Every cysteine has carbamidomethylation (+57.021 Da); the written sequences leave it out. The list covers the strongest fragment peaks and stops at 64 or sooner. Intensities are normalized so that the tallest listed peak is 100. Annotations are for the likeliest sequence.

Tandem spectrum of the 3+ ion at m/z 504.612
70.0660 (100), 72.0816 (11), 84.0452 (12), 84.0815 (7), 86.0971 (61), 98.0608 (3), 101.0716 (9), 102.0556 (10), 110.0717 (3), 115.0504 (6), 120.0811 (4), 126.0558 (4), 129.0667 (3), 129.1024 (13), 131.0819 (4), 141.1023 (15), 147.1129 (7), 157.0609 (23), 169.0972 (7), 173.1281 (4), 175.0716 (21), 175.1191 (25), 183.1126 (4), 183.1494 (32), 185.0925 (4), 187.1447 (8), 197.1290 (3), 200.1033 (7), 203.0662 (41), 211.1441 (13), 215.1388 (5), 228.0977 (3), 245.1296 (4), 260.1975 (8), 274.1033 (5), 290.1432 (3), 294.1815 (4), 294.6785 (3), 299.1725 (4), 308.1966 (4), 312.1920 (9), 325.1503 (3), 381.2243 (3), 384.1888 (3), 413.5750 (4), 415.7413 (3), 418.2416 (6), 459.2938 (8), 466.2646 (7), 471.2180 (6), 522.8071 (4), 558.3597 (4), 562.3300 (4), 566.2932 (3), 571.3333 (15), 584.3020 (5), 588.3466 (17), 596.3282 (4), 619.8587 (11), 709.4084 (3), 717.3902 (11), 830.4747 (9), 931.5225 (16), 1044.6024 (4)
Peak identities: 147.11 (y1); 260.20 (y2); 459.29 (y4); 558.36 (y5); 185.09 (b2); 471.22 (b5); 584.30 (b6); 129.10 (y1-H2O); 325.15 (b4-H2O); 566.29 (b6-H2O); 299.17 (int(QVA)); 384.19 (int(PSAQ)); 70.07 (immonium P); 72.08 (immonium V); 84.05 (immonium E-H2O); 84.08 (immonium K-NH3); 86.10 (immonium L/I); 101.07 (immonium Q); 102.06 (immonium E)
Sequence: SPSAQLLEQVAQLK [very likely]
Mods: none; Chemical formula: C66H114N18O22; Monoisotopic mass: 1510.8355 Da; Bonds covered: 7 of 13; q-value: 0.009; Protein match: Dynactin subunit 1 (DCTN1, A0ABI7YC85); Organism: Felis catus; Neutral mass: 1510.814 Da; Order not fixed by the main ion series: S1-P2, S3-Q5, L7-Q9, A11-Q12

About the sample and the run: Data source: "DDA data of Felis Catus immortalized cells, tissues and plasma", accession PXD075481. The sample was prepared from Felis catus. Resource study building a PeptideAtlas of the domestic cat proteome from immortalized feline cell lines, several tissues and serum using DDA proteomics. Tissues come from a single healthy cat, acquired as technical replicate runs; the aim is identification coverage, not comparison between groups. Sample details: material: brain tissue; health: healthy. The protease used was trypsin. Instrument: Q Exactive HF; fragmentation: HCD.